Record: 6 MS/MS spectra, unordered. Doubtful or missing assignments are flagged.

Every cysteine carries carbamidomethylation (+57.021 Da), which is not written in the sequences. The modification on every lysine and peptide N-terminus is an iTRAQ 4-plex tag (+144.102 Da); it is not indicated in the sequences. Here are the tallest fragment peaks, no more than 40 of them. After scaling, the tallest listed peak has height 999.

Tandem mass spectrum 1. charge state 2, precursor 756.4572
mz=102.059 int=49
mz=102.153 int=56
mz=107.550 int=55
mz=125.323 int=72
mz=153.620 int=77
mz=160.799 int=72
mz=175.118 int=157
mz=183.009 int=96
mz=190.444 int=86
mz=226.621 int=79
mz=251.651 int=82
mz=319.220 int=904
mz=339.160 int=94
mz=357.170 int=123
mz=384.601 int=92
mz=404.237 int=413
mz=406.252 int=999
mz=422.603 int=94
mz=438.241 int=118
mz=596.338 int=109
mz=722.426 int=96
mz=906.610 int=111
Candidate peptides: no confident match

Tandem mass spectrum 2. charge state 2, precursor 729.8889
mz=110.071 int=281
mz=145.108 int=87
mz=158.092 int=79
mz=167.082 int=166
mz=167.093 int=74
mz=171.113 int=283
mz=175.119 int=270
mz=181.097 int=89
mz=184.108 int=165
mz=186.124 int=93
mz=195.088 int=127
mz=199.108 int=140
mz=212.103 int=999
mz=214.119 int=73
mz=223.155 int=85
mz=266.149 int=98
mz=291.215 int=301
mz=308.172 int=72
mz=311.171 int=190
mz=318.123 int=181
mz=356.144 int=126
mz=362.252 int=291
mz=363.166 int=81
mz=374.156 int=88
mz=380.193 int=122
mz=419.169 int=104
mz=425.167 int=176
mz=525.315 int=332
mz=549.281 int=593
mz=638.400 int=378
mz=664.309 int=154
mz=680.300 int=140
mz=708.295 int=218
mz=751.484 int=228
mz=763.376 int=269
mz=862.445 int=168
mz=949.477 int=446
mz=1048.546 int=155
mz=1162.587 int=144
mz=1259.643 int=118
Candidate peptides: not identified

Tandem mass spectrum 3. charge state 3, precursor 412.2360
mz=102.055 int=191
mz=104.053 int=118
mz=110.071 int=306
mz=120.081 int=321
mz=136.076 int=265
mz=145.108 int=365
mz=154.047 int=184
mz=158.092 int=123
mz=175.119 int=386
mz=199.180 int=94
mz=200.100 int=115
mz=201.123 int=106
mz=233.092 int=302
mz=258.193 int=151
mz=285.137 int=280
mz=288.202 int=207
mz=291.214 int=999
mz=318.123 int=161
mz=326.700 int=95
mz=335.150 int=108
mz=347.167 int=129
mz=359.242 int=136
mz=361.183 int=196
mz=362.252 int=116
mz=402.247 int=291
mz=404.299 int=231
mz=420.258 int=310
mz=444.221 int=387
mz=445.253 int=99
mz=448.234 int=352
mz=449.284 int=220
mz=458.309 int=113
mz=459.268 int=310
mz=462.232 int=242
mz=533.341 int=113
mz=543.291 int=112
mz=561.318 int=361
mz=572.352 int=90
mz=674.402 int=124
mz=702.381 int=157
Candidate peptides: unknown

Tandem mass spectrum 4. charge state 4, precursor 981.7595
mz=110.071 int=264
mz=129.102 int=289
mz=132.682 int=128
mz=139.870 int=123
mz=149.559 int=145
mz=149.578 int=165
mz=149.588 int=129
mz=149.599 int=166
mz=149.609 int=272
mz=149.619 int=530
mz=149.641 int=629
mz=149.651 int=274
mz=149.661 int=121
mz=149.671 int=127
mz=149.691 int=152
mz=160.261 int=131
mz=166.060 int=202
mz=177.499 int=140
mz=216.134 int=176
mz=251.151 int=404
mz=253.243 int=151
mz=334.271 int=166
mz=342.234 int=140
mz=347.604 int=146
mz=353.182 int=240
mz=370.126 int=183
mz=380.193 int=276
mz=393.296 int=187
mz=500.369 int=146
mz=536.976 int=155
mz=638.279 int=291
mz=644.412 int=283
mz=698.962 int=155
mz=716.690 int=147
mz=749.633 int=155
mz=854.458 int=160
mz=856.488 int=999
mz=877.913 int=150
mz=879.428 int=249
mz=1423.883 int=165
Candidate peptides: not identified

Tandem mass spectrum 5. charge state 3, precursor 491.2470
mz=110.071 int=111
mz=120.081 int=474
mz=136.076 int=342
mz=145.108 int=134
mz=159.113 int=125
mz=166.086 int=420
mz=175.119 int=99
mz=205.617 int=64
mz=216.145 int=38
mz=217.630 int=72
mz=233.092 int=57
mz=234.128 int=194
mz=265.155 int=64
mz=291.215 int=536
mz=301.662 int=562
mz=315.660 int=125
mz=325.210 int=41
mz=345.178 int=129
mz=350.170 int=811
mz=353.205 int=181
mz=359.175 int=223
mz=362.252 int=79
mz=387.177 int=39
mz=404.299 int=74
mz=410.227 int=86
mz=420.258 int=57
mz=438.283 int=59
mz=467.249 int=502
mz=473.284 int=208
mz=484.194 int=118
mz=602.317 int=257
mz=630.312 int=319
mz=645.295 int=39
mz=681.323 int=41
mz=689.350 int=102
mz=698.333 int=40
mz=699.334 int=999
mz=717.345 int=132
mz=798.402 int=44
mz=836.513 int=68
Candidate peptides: unknown

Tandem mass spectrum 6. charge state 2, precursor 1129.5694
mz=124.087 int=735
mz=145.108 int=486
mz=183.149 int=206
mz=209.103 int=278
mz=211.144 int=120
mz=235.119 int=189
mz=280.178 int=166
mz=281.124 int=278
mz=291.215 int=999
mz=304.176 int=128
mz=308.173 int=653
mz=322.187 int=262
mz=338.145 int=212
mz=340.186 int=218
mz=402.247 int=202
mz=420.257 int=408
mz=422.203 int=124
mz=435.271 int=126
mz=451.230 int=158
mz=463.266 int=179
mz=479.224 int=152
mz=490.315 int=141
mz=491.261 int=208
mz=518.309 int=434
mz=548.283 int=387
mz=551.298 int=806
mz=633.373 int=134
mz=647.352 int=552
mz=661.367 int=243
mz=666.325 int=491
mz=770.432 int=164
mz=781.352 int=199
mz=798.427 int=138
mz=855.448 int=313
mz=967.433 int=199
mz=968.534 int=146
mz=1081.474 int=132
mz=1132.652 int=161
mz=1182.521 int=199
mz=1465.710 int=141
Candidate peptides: unidentified

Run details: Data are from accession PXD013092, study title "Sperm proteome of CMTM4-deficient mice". Material from Mus musculus was analysed. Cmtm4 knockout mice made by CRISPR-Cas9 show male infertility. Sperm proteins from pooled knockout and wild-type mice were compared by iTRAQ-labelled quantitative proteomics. Proteolysis was carried out with trypsin. The data come from Q Exactive.